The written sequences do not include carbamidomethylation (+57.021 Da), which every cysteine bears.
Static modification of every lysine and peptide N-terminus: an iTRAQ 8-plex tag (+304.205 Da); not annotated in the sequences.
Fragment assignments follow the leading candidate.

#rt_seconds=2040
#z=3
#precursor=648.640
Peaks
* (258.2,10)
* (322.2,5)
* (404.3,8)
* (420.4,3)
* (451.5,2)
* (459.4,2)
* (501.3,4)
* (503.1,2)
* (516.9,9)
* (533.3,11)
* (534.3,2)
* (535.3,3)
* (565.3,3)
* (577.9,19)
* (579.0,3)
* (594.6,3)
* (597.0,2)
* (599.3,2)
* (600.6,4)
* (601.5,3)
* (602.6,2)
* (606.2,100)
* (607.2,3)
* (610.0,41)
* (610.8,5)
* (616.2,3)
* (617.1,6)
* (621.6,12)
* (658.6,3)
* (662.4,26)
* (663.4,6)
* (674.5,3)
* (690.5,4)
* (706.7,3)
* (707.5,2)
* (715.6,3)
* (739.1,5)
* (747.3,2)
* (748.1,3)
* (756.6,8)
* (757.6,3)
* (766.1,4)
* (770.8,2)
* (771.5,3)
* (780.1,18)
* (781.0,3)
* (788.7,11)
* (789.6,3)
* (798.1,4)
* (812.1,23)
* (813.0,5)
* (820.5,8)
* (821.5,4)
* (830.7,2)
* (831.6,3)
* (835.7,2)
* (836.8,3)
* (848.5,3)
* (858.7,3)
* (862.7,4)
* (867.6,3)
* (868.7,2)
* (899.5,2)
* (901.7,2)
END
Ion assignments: 322.2 [y2]; 404.3 [b1]; 516.9 [b6(2+)]; 533.3 [b2]; 534.3 [b2 M+1]; 565.3 [y4]; 662.4 [b3]; 663.4 [b3 M+1]; 812.1 [b11(2+)]
Possible peptides:
#1 VEEVRDAM[Oxidation]ENEM[Oxidation]R (high, 99%)
Mods: oxidation on M8 and oxidation on M12
Molecular formula: C70[13C]7H130N23[15N]O30S2
Share of listed intensity explained: 20%
Bonds covered: 6 of 12
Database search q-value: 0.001
Protein match: MICOS complex subunit Mic60 (Immt, Q3KR86)

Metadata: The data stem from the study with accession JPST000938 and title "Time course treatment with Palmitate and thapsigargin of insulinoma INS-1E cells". Sample species: Rattus rattus. Sample details: material: INS-1E insulinoma cells; strain: INS-1E. The peptides come from proteins digested with trypsin. Spectra from LTQ Orbitrap Velos, fragmentation method CID. MS2 resolution: low (0.5 m/z tolerance).